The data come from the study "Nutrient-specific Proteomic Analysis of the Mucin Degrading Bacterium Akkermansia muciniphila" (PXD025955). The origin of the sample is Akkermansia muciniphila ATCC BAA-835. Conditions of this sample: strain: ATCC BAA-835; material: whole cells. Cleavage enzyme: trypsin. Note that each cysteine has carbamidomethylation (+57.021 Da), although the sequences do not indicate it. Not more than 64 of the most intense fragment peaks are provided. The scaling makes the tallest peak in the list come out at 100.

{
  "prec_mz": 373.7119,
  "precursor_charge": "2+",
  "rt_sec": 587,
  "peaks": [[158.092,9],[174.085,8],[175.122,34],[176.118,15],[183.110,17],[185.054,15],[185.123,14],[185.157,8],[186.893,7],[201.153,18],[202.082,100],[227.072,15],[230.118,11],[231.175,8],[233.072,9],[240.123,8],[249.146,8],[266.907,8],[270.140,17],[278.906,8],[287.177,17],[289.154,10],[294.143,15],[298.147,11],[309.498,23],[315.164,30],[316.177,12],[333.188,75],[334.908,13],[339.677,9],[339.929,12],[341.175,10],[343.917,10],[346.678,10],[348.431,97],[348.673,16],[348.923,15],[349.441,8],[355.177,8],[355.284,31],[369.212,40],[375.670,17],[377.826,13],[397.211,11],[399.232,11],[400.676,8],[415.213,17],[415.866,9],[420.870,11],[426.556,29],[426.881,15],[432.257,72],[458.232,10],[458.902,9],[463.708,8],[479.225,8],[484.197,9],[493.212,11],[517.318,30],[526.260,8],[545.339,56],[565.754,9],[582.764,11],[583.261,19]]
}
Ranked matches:
#1 SNLVTGR, probability 0.75
Precursor neutral mass: 745.409 Da
Marked peaks: 175.12: y1 | 333.19: y3 | 432.26: y4 | 545.34: y5 | 202.08: b2 | 315.16: b3 | 158.09: y1-NH3 | 185.05: b2-NH3 | 397.21: b4-NH3 | 174.09: a2